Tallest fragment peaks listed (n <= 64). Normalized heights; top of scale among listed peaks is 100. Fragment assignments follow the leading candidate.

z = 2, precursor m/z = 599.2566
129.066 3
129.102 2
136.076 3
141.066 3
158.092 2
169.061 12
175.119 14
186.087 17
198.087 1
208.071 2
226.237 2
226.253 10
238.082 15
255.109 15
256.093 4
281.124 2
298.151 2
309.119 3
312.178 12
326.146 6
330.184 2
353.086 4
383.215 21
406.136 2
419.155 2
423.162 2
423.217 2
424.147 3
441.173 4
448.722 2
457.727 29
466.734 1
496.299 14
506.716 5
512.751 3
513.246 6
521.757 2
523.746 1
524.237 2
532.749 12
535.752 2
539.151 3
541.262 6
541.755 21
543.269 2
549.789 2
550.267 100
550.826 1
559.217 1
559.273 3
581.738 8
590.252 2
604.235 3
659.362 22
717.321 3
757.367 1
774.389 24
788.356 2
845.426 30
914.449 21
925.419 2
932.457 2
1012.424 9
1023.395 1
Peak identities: 175.119: y1 +R | 312.178: y2 +H | 383.215: y3 +A | 496.299: y4 +L | 659.362: y5 +Y | 330.184: y5++ | 774.389: y6 +D | 845.426: y7 +A | 423.217: y7++ | 1012.424: y8 +S[Phospho] | 506.716: y8++ | 186.087: b2 +GQ | 353.086: b3 +S[Phospho] | 539.151: b5 +AD | 1023.395: b9 | 757.367: y6-NH3 | 914.449: y8-H3PO4 | 457.727: y8-H3PO4++ | 521.757: y9-H3PO4++ | 169.061: b2-NH3 | 255.109: b3-H3PO4 | 326.146: b4-H3PO4 | 441.173: b5-H3PO4 | 604.235: b6-H3PO4 | 717.321: b7-H3PO4 | 788.356: b8-H3PO4 | 925.419: b9-H3PO4 | 158.092: a2 | 550.267: p-H3PO4++ | 590.252: p-H2O++ | 136.076: Y immonium
Proposed peptides:
  GQS[Phospho]ADYLAHR | 0.99
Modifications: phosphorylation on S3
Molecular formula: C47H73N16O19P
Calculated mass: 1196.4976 Da
Intensity explained: 75%
Cleavages seen: 8 of 9
Neutral mass: 1196.499 Da

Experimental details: Taxon: Arabidopsis thaliana. Sample details: strain: Col-0; genotype: wild type; material: shoot; treatment: abscisic acid (ABA); dose: 50 µM; time: 90 min; extract: phosphopeptide enrichment (HAMMOC). Protease: trypsin. Fragmentation by HCD; spectra measured on Q Exactive.